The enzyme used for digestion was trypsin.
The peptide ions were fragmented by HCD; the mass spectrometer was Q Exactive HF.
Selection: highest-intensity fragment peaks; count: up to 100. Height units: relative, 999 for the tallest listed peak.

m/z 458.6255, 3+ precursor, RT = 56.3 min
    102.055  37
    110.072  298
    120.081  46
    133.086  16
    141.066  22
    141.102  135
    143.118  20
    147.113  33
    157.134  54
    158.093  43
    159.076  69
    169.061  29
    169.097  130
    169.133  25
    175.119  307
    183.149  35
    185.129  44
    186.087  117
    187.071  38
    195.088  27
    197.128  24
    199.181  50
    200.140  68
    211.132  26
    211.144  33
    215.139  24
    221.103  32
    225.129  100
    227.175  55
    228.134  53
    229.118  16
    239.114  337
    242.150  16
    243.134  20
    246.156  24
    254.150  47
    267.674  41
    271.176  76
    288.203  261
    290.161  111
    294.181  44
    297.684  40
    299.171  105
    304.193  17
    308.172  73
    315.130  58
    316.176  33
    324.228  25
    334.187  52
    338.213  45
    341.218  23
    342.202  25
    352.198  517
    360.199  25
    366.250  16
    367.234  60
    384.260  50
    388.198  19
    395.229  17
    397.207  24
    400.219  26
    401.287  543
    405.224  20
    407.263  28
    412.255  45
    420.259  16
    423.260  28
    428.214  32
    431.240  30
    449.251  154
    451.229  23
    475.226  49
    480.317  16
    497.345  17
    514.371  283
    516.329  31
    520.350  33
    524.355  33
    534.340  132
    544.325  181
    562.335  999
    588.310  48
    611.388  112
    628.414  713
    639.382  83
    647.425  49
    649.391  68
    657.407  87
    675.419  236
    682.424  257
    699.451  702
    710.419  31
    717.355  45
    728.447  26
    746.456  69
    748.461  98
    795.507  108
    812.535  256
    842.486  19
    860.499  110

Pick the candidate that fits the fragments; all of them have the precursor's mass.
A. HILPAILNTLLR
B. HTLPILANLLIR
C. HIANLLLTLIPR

Answer: B, HTLPILANLLIR. For the b and y ions, the match counts are 3 for A, 16 for B and 1 for C.

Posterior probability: 99%
Fragment assignments: 110.072 [Imm-H], 157.134 [LA-CO internal], 158.093 [y1-NH3], 175.119 [y1], 183.149 [LP-CO internal], 185.129 [LA internal], 186.087 [AN internal], 197.128 [TL-H2O internal], 199.181 [IL-CO internal], 200.140 [NL-CO internal], 211.144 [LP internal], 215.139 [TL internal], 221.103 [b2-H2O], 225.129 [b4++], 227.175 [IL internal], 228.134 [NL internal], 239.114 [b2], 271.176 [y2-NH3], 288.203 [y2], 299.171 [LAN internal], 324.228 [LPI internal], 334.187 [b3-H2O], 338.213 [b6++], 341.218 [NLL internal], 352.198 [b3], 384.260 [y3-NH3], 401.287 [y3], 412.255 [ILAN internal], 431.240 [b4-H2O], 449.251 [b4], 497.345 [y4-NH3], 514.371 [y4], 534.340 [a5], 544.325 [b5-H2O], 562.335 [b5], 611.388 [y5-NH3], 628.414 [y5], 647.425 [a6], 657.407 [b6-H2O], 675.419 [b6], 682.424 [y6-NH3], 699.451 [y6], 728.447 [b7-H2O], 746.456 [b7], 795.507 [y7-NH3], 812.535 [y7], 842.486 [b8-H2O], 860.499 [b8]